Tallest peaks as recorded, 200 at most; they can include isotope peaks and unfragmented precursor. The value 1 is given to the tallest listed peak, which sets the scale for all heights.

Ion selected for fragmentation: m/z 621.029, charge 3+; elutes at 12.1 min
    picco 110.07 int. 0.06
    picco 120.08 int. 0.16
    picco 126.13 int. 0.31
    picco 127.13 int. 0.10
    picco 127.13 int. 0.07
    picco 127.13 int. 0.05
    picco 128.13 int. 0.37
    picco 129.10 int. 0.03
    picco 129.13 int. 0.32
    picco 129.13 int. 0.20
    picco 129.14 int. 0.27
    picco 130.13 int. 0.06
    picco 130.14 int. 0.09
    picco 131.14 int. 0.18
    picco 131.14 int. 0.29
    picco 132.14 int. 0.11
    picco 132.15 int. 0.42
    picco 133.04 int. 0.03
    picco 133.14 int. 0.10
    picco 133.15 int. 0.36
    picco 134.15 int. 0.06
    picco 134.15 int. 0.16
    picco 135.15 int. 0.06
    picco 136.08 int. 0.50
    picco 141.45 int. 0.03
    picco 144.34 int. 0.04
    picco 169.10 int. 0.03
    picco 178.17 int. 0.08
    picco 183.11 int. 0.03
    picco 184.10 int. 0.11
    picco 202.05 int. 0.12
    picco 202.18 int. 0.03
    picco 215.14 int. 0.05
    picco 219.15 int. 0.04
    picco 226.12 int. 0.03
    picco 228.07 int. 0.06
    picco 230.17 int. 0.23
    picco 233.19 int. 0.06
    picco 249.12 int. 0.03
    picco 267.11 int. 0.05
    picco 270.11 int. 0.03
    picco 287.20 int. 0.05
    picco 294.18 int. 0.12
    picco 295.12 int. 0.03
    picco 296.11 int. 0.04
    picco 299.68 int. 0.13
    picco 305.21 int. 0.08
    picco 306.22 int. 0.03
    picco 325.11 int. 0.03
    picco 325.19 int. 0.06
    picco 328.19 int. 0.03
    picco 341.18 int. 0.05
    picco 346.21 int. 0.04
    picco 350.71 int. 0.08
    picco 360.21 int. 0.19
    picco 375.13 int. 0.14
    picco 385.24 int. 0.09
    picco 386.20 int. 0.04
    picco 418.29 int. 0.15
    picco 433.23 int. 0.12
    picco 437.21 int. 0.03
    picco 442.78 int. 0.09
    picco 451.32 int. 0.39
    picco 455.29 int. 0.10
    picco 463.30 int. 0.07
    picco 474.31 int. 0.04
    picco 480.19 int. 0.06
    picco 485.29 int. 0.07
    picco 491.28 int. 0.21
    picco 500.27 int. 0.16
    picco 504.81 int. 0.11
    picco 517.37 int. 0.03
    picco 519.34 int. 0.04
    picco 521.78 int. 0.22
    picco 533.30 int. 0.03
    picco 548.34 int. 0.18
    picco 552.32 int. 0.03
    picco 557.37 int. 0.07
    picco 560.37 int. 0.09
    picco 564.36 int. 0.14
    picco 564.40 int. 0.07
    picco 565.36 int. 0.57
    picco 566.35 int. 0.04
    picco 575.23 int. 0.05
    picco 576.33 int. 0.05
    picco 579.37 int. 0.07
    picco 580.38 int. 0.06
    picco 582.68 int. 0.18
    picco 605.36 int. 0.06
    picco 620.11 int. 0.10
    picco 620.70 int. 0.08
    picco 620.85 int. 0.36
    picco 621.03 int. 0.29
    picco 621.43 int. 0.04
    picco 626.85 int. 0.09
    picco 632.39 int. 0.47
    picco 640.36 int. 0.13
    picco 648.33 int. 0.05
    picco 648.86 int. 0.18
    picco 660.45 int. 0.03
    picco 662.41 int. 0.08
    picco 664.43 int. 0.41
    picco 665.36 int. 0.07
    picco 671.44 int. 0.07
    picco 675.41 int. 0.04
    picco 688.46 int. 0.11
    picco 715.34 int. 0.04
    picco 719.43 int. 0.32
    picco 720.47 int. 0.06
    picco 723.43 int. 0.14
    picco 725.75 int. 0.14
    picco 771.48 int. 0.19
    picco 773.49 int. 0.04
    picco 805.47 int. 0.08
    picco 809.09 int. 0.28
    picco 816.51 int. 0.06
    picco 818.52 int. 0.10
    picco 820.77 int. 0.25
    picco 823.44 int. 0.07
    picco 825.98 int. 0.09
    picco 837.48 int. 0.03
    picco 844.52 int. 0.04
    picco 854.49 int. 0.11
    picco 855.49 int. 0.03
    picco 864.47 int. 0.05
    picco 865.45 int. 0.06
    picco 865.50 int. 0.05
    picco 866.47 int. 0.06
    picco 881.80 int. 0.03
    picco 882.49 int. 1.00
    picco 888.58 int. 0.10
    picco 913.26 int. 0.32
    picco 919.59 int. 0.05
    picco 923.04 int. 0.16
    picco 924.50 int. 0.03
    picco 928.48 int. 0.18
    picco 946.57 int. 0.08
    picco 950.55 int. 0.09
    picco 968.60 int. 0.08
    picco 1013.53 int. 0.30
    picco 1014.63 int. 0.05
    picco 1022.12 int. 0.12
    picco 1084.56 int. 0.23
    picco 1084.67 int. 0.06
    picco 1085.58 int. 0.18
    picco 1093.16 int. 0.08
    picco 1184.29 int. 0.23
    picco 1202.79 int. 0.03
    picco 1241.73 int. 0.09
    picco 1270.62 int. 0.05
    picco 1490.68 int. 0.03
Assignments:
- y1+, 451.32
- y2+, 565.36
- y3+, 664.43
- b1+, 418.29
- b2+, 517.37
- b3+, 632.39
- b4+, 719.43
- b5+, 882.49
- b6+, 1013.53
- b7+, 1084.56
- y2-NH3+, 548.34
- b5-H2O+, 864.47
- a5+, 854.49
- parent+++, 621.03
- imm(Y), 136.08
- cleaved tag, 305.21
- reporter ion, 126.13
- reporter ion, 127.13
- reporter ion, 127.13
- reporter ion, 127.13
- reporter ion, 128.13
- reporter ion, 129.13
- reporter ion, 129.13
- reporter ion, 129.14
- reporter ion, 130.13
- reporter ion, 130.14
- reporter ion, 131.14
- reporter ion, 131.14
- reporter ion, 132.14
- reporter ion, 132.15
- reporter ion, 133.14
- reporter ion, 133.15
- reporter ion, 134.15
- reporter ion, 134.15
- reporter ion, 135.15
- cleaved tag isotope, 306.22
- a5+ isotope, 855.49
Top candidate: (tmtpro)-LVDSYMAIVNK(tmtpro)
Match confidence: 99%
Mods: a TMTpro tag on the N-terminus and a TMTpro tag on K11 | Formula: C72[13C]14H143N15[15N]4O23S | Share of listed intensity explained: 47% | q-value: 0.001 | Peptide ends: one end was not made by the enzyme

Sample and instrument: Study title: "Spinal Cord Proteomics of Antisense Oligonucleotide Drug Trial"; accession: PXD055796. The sample originates from Homo sapiens. The sample: run type: fraction series; material: spinal cord tissue; extract: high-pH reversed-phase peptide fraction; fraction: 23. The protein sample was treated with trypsin for digestion. Fragmentation: HCD; instrument: Orbitrap Astral.